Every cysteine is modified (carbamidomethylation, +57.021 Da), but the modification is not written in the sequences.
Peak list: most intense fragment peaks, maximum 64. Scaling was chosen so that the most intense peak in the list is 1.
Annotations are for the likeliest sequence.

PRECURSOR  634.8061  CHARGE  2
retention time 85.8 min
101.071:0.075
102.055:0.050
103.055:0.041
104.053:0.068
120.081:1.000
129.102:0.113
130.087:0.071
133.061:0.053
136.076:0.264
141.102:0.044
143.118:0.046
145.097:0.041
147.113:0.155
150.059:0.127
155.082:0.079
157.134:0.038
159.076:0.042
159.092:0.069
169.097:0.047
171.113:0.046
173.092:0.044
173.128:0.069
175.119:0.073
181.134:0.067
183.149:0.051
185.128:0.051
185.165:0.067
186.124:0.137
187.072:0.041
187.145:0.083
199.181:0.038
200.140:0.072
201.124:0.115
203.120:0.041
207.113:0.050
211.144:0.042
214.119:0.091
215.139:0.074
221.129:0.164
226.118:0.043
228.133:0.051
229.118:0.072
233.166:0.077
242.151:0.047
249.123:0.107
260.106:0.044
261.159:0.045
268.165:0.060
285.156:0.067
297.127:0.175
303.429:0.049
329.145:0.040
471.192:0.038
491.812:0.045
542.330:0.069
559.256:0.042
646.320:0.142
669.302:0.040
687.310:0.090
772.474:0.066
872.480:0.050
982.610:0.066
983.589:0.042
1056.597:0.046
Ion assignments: {"120.081": "F immonium", "297.127": "y2", "150.059": "y1", "687.310": "b6", "101.071": "a1", "104.053": "M immonium", "102.055": "E immonium", "260.106": "b2", "559.256": "b5", "329.145": "int EAQ", "669.302": "b6-H2O", "471.192": "b4-NH3"}
Top hit: QMVEAQLATFM [fair]

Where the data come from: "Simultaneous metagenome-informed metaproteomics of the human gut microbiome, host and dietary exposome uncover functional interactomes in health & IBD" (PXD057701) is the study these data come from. The study's record names Homo sapiens and Mus musculus. The enzyme used for digestion was trypsin. Method used for fragmentation: HCD.